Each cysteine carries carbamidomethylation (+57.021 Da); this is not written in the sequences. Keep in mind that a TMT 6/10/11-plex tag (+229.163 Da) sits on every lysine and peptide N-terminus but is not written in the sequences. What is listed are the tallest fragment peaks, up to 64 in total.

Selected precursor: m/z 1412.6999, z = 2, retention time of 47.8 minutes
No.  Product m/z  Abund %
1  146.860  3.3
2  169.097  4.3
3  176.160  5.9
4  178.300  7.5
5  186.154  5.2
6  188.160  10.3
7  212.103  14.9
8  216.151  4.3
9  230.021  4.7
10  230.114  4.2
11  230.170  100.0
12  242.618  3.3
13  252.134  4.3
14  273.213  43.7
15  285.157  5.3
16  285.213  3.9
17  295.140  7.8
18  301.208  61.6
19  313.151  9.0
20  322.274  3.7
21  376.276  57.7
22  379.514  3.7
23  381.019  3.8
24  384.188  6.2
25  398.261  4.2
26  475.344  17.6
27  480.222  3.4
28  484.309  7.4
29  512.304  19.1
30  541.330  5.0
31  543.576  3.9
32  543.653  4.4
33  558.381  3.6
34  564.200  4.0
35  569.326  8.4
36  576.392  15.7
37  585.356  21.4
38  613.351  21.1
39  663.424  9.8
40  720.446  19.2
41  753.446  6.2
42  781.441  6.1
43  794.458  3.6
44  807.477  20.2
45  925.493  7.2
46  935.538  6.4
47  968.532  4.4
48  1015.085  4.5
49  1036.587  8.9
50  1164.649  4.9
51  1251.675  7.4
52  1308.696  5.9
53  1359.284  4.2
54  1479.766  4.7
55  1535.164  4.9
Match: APNTPASGANGDGSM[+15.9949]SQTQSGSTVK
Confidence: 0.99
Formula: C108[13C]8H192N32[15N]2O45S
Error: +5.0 ppm
Matched intensity: 80%
Backbone bonds with an ion: 16 of 24
Protein: Protease 1 (P15636)
Neutral mass: 2823.385 Da
Order not fixed by the main ion series: P5-A6, S7-G8, A9-M15
Peak assignments: 376.28 is y1, 475.34 is y2, 576.39 is y3, 663.42 is y4, 720.45 is y5, 807.48 is y6, 935.54 is y7, 1036.59 is y8, 1164.65 is y9, 1251.68 is y10, 301.21 is b1, 398.26 is b2, 512.30 is b3, 613.35 is b4, 781.44 is b6, 925.49 is b8, 558.38 is y3-H2O, 273.21 is a1, 484.31 is a3, 585.36 is a4, 753.45 is a6, 169.10 is internal PA, 212.10 is internal PN, 230.11 is internal QT, 295.14 is internal PNT-H2O, 313.15 is internal PNT, 384.19 is internal NTPA, 230.17 is whole tag

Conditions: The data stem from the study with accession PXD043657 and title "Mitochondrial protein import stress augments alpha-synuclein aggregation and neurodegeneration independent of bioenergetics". The sample material stems from Mus musculus. The sample: material: spinal cord, Triton X-100 insoluble fraction; extract: 0.5% Triton X-100 insoluble fraction. The peptides result from digestion with trypsin. Which instrument? Orbitrap Fusion Lumos.